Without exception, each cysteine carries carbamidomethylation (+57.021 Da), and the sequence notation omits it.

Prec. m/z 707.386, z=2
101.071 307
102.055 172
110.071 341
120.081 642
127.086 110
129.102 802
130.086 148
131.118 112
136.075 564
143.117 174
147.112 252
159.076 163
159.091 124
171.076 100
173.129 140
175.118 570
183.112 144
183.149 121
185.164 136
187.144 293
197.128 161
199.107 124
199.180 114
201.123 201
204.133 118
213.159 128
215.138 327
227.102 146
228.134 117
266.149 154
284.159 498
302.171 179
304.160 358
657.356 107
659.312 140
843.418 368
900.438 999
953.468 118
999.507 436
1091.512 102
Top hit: LSTLVGPVVEDER 0.99
Elemental formula: C61H104N16O22
Explained intensity: 39%
Bonds covered: 7 of 12
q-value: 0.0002
Source protein: Uncharacterized protein (PHATRDRAFT_48245, B7G6H1)
Position in protein: 904-916
Precursor neutral mass: 1412.757 Da
Peak labels:
mz,ion
175.118,y1 +R
304.160,y2 +E
843.418,y7
900.438,y8 +G
999.507,y9 +V
201.123,b2 +LS
302.171,b3 +T
183.112,b2-H2O
284.159,b3-H2O
173.129,a2
102.055,imm(E)

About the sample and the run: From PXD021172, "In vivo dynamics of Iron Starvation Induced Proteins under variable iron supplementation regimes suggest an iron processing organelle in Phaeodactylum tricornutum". Sample: Phaeodactylum tricornutum. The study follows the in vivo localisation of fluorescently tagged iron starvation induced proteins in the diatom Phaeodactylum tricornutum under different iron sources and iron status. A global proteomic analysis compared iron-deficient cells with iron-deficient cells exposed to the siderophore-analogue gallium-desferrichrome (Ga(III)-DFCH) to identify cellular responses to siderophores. Proteins were digested with trypsin. Measured on Q Exactive Plus.